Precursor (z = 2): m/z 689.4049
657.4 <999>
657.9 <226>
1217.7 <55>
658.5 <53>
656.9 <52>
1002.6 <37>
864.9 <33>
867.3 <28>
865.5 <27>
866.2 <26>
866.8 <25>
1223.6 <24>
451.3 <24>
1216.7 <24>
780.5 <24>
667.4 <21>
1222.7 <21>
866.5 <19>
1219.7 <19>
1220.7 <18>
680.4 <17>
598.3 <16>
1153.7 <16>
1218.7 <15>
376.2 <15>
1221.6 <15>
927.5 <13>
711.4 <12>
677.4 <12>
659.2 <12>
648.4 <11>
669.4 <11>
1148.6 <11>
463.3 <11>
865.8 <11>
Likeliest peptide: [TMTpro]-ASGFLM[Oxidation]K[TMTpro]
Match probability: 0.90
PTMs: a TMTpro tag on the N-terminus, oxidation on M6 and a TMTpro tag on K7
Intensity explained: 8%
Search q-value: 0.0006
Neutral mass: 1376.795 Da
Stretches of unproven order: G3-F4
Annotated peaks: y1 (451.3) | b2 (463.3) | y2 (598.3) | b4 (667.4) | y3 (711.4) | b5 (780.5) | b6 (927.5) | y6 (1002.6)

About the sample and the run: Taxon: Macaca mulatta. The sample was digested using trypsin. Acquisition was done on Orbitrap Fusion. Fragment tolerance: 0.5 m/z.